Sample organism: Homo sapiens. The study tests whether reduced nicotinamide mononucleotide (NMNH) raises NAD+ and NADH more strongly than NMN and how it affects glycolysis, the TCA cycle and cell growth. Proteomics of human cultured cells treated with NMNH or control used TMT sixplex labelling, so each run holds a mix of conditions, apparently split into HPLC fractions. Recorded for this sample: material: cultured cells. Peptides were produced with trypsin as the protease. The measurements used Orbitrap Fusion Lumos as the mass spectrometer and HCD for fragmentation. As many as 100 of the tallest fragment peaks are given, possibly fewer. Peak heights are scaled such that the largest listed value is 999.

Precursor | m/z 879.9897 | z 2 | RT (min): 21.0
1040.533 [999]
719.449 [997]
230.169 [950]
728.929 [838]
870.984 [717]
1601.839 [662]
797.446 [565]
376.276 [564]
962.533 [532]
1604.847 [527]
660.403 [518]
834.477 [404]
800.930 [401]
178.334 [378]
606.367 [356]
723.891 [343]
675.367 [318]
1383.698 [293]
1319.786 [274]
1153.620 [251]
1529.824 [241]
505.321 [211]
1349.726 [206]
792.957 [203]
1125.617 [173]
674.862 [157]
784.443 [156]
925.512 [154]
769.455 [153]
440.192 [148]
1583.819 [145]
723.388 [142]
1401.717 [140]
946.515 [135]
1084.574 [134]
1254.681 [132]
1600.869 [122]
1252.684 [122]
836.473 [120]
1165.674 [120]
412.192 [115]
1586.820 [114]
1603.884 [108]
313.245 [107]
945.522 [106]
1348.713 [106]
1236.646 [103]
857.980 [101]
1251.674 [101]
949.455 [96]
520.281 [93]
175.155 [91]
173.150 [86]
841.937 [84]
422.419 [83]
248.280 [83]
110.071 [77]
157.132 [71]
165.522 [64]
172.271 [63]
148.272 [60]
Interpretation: SSQHK[TMT6plex]QDLTEK[TMT6plex] - 99%
Modifications: a TMT 6/10/11-plex tag on K5 and a TMT 6/10/11-plex tag on K11; Theoretical neutral mass: 1757.9678 Da; Error: -1.7 ppm; Bonds covered: 10 of 10; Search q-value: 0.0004; Source protein: Cytoskeleton-associated protein 4 (CKAP4, Q07065); Location: 178-188; Protein's organism: Homo sapiens; Measured neutral mass: 1757.965 Da
Peak assignments: imm(H) at 110.071; tag ion at 230.169; y1 at 376.276; a4 at 412.192; b4 at 440.192; y2 at 505.321; y3 at 606.367; y7(2+) at 660.403; y4 at 719.449; y8(2+) at 728.929; a5 at 769.455; y9-NH3(2+) at 784.443; y9(2+) at 792.957; b5 at 797.446; y5 at 834.477; y10(2+) at 836.473; p-H2O(2+) at 870.984; b6 at 925.512; y6-NH3 at 945.522; y6 at 962.533; b7 at 1040.533; a8 at 1125.617; b8 at 1153.620; b9-H2O at 1236.646; b9 at 1254.681; y7 at 1319.786; b10 at 1383.698